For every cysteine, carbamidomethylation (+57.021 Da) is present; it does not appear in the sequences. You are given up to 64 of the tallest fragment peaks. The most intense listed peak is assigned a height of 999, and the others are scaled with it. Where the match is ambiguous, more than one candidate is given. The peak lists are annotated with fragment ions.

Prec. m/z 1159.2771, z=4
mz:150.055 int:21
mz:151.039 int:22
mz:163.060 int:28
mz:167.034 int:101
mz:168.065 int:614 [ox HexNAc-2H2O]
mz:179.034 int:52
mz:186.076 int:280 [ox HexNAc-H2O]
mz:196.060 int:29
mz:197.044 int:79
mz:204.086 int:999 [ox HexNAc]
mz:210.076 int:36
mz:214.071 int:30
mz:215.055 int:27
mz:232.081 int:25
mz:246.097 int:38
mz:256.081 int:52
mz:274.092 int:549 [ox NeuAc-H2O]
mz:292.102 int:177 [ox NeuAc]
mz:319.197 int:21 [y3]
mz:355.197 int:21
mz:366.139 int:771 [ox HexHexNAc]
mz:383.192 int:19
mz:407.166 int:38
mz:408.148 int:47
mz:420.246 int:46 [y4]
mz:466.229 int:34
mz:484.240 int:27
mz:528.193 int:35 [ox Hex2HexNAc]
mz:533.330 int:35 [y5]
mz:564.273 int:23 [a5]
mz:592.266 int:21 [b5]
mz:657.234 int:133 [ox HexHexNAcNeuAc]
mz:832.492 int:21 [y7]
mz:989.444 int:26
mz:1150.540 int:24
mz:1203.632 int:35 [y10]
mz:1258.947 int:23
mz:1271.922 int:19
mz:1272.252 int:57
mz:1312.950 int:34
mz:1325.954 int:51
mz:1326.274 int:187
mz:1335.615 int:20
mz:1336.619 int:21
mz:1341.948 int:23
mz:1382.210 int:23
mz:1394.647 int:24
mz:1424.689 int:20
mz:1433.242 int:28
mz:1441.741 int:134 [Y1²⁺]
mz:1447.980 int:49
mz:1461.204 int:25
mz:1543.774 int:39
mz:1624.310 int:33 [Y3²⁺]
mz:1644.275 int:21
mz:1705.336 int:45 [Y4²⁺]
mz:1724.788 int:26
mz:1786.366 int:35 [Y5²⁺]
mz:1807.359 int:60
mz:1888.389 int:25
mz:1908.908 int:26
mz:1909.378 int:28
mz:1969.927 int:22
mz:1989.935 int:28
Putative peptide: MVSHHN[+1954.7036]LTTGATLINEQWLLTTAK
Chance of being right: 90%
Modified residues: an N-glycan of composition HexNAc5Hex4NeuAc1 on N6; Theoretical neutral mass: 4633.0886 Da; Neutral mass: 4633.079 Da; Residues the ladder does not order: M1-H5, N6-I14, N15-Q17, W18-L19, T22-K24

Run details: Conditions of this sample: material: plasma. Peptides were generated by digestion with trypsin. Fragmented using HCD.